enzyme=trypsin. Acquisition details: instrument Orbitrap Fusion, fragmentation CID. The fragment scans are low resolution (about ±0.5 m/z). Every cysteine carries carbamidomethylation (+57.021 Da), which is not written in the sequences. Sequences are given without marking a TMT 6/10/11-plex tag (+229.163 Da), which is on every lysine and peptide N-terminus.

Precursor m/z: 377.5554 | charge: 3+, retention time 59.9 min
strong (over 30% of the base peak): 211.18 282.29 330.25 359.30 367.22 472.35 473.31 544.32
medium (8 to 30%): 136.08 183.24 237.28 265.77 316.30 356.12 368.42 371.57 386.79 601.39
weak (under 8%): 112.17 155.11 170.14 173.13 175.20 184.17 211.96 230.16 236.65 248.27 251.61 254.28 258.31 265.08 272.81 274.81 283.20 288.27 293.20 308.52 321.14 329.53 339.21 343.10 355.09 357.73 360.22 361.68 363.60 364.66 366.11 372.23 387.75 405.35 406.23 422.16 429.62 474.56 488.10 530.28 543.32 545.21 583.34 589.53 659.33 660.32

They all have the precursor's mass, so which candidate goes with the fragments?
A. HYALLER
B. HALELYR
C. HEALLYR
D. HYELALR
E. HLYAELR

D, peptide HYELALR. Ion matches (b and y): 7 for A, 3 for B, 5 for C, 14 for D and 7 for E.

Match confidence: very strong
Assigned peaks: 136.08 -> immonium Y, 175.20 -> y1, 265.77 -> b2++, 288.27 -> y2, 330.25 -> b3++, 359.30 -> y3, 360.22 -> y3 iso1, 367.22 -> b1, 368.42 -> b1 iso1, 371.57 -> parent-H2O+++, 386.79 -> b4++, 472.35 -> y4, 530.28 -> b2, 583.34 -> y5-H2O, 601.39 -> y5, 659.33 -> b3, 660.32 -> b3 iso1